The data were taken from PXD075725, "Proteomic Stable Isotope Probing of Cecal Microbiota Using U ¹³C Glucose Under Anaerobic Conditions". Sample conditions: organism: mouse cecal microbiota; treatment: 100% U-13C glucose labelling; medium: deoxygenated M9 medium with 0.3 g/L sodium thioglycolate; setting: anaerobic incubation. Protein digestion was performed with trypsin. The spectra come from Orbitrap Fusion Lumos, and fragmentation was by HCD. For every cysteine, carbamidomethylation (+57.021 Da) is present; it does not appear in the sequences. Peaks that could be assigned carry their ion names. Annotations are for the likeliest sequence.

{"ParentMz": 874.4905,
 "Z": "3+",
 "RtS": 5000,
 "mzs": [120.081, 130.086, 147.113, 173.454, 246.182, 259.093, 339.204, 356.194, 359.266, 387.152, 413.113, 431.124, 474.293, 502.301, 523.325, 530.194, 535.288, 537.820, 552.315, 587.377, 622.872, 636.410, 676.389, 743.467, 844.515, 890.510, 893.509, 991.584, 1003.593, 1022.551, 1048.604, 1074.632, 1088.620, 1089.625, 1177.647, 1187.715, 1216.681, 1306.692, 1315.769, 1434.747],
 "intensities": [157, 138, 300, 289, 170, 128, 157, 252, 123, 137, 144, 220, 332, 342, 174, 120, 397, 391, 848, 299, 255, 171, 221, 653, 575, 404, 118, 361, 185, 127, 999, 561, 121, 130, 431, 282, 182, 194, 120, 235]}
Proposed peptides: none found
Neutral mass: 2620.450 Da